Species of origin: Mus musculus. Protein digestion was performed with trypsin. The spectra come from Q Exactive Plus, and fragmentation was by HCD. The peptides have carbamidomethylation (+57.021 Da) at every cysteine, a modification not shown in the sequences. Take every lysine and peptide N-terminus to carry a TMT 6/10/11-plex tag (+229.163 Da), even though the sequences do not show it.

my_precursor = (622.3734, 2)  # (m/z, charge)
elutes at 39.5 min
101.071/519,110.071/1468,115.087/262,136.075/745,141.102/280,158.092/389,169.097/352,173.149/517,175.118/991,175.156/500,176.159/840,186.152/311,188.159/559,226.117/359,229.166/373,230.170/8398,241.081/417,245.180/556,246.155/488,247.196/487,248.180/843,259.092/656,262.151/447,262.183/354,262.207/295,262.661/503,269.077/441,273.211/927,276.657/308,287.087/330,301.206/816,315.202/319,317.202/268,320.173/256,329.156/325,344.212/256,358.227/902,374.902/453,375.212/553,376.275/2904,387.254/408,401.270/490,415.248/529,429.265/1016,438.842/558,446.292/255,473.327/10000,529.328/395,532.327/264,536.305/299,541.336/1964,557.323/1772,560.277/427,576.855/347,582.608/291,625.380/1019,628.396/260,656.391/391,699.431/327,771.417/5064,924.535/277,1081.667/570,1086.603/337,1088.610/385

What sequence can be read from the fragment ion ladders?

Given a precursor m/z of 622.3734 and a charge of 2+, the neutral mass equals 1242.732 Da.

b series read N-terminus first; origin at a proton (1.007):
b1 301.206: +300.199 = A with the terminal +229.16
b2 358.227: +57.021 = G
b3 429.265: +71.038 = A
b4 557.323: +128.058 = Q
b5 656.391: +99.068 = V
b6 771.417: +115.026 = D
Last b -> MH+ - H2O (whole peptide): 454.31 = maybe K(+229.16) + P; order not shown

So far the sequence reads AGAQVD<454.31>, with masses in place of the unread parts.

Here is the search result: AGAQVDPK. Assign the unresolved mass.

The gap of 454.31 is PK(+229.16), calculated 454.311.
Total: 1242.734 Da calculated, 1242.732 Da from the precursor.

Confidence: 0.99
Marked peaks: 101.071: imm. Q; 230.170: whole tag; 273.211: a1; 301.206: b1; 344.212: y4^2+; 358.227: b2; 376.275: y1; 401.270: a3; 429.265: b3; 473.327: y2; 529.328: a4; 557.323: b4; 628.396: a5; 656.391: b5; 771.417: b6